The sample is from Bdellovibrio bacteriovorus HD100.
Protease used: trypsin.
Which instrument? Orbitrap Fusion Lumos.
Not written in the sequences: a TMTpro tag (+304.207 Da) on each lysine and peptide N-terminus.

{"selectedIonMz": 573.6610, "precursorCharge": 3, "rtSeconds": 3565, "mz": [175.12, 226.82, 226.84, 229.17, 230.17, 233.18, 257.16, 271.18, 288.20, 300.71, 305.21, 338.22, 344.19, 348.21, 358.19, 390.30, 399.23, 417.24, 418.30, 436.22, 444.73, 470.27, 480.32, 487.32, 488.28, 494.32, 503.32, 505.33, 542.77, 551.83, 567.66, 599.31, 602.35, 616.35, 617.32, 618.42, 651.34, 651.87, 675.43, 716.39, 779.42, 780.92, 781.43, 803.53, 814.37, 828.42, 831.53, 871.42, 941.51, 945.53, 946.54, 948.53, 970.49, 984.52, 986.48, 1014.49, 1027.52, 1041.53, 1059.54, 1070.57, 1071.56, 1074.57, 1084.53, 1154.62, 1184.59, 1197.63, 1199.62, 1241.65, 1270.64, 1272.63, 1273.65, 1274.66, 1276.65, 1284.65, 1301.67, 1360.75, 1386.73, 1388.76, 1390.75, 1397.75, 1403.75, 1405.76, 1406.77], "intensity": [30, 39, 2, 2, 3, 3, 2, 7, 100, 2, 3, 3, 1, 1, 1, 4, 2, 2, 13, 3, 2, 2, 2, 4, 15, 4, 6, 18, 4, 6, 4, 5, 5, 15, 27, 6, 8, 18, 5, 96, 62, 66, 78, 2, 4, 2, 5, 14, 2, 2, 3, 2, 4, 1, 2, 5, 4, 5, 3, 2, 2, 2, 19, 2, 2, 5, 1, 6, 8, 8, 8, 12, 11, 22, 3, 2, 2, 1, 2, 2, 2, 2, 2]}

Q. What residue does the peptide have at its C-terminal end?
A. It is arginine (R).

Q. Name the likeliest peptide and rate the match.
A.
  ISLGGVRDEAEIR 99%

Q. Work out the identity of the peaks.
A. 288.20: y(2); 716.39: b(11)++; 175.12: y(1); 617.32: y(5); 1284.65: y(12)-NH3; 1084.53: y(10)-NH3; 651.87: b(10)++; 505.33: b(2); 488.28: y(4); 616.35: b(9)++; 871.42: y(7)-NH3; 418.30: b(1); 651.34: y(12)++; 271.18: y(2)-NH3; 551.83: b(8)++; 618.42: b(3); 675.43: b(4); 831.53: b(6); 599.31: y(5)-H2O; 1197.63: y(11)-NH3; 970.49: y(8)-NH3; 487.32: b(2)-H2O; 390.30: a(1); 1027.52: y(9)-NH3; 494.32: b(7)++; 567.66: precursor-H2O+++; 542.77: y(10)-NH3++; 305.21: whole tag; 436.22: y(7)-NH3++; 417.24: y(3); 803.53: a(6); 444.73: y(7)++; 470.27: y(4)-H2O; 399.23: y(3)-H2O